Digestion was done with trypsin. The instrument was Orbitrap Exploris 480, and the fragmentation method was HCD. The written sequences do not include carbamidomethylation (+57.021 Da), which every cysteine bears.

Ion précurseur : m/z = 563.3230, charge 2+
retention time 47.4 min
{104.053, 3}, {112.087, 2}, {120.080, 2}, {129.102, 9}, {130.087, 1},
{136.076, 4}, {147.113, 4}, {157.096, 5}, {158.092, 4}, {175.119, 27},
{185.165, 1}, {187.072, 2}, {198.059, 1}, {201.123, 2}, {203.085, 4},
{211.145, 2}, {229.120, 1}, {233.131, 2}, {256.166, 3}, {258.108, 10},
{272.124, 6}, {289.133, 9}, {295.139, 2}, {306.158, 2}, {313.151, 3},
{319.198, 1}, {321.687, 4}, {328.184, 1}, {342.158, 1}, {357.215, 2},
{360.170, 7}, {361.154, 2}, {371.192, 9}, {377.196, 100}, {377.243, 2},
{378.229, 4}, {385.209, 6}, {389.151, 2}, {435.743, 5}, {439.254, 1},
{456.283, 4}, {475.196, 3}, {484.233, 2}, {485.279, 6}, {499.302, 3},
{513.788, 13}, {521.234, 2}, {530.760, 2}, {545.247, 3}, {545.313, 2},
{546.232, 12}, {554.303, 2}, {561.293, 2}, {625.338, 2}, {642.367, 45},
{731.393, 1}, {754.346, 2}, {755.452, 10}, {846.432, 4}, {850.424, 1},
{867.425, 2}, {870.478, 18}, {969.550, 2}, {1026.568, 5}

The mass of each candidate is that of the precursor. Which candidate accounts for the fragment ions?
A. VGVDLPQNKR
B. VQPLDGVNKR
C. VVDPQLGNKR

A
b and y ions matched in the spectrum: 15 for A, 3 for B and 3 for C.

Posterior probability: 0.99
Marked peaks:
112.09 → R-17 immonium
129.10 → a2
157.10 → b2
158.09 → y1-17
175.12 → y1
201.12 → int. DL-28
211.15 → int. LP
229.12 → int. DL
256.17 → b3
272.12 → int. GVD
321.69 → y5^2
328.18 → int. VDL
371.19 → b4
378.23 → y6^2
385.21 → int. GVDL
435.74 → y7^2
485.28 → y8^2
513.79 → y9^2
545.31 → y4
625.34 → y5-17
642.37 → y5
755.45 → y6
870.48 → y7
969.55 → y8
1026.57 → y9